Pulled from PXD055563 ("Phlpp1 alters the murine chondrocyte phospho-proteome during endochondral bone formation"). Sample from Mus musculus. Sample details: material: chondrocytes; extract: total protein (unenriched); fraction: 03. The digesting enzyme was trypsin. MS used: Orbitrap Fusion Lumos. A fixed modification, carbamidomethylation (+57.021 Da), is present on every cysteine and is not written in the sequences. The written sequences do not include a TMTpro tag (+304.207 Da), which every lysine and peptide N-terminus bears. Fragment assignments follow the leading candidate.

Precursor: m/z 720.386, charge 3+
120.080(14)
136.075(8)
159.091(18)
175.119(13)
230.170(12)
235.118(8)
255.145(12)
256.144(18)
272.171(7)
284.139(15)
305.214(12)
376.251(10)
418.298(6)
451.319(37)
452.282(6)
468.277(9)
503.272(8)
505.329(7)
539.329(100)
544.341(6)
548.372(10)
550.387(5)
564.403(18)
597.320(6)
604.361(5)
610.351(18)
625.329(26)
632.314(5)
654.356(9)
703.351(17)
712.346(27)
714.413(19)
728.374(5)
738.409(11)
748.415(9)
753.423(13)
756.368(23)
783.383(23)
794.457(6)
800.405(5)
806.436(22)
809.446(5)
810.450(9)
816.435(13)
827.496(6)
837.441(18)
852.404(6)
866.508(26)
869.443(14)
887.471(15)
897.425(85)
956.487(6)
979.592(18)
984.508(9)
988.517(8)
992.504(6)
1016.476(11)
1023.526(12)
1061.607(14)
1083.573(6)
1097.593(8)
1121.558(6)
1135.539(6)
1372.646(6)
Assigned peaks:
175.12 → y1
272.17 → y2
539.33 → y5
654.36 → y6
753.42 → y7
866.51 → y8
979.59 → y9
468.28 → b1
597.32 → b2
712.35 → b3
783.38 → b4
897.43 → b5
255.15 → y2-NH3
837.44 → y15-H2O++
256.14 → int PW-CO
284.14 → int PW
136.08 → Y immonium
159.09 → W immonium
305.21 → intact tag
What it could be: {"YEDANPWLLVDPVAPR": "very strong"}
Mods: only the fixed ones | Molecular formula: C94[13C]7H152N22[15N]2O28 | Bonds covered: 12 of 15 | Protein match: Multiple inositol polyphosphate phosphatase 1 (Minpp1, Q9Z2L6) | Precursor neutral mass: 2158.136 Da | Order not fixed by the main ion series: P6-W7, P12-A14